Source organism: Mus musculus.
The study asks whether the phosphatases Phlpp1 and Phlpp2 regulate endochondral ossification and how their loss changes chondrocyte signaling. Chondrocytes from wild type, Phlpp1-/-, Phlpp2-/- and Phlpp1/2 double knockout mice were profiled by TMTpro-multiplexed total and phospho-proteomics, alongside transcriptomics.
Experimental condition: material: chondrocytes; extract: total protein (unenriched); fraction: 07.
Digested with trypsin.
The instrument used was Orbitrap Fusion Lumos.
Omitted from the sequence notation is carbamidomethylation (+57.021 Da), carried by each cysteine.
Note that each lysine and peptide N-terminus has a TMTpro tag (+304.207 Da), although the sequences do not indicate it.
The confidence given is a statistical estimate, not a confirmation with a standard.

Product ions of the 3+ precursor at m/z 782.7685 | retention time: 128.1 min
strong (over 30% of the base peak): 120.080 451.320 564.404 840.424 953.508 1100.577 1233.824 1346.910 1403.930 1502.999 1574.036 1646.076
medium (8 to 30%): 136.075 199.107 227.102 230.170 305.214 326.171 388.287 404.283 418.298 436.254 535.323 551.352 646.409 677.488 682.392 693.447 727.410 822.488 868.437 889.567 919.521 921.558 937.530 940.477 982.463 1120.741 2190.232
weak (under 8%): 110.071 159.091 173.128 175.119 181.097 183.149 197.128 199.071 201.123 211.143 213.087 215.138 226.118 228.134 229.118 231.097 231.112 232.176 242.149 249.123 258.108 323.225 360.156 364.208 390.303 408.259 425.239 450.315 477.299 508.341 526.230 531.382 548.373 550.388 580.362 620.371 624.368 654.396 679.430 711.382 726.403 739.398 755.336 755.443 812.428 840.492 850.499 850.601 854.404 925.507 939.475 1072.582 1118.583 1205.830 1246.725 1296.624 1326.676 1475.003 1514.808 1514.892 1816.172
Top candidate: VFCELFPEVVEEIK, probability 99%
PTMs: only the fixed ones | Chemical formula: C97[13C]14H174N18[15N]4O30S | Theoretical neutral mass: 2345.2838 Da | Error: -0.1 ppm | Matched intensity: 35% | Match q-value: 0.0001 | Protein match: Ubiquitin-conjugating enzyme E2 J2 (Ube2j2, Q6P073) | Observed mass: 2345.284 Da | Residues the ladder does not order: P7-E8
Ions assigned:
451.320  y1
564.404  y2
840.424  b4
953.508  b5
120.080  imm(F)
1100.577  b6
305.214  whole tag
326.171  internal PEV
404.283  b1
822.488  y4
693.447  y3
551.352  b2
921.558  y5
1072.582  a6
812.428  a4
711.382  b3
1246.725  y8
425.239  internal PEVV
1326.676  b8
925.507  a5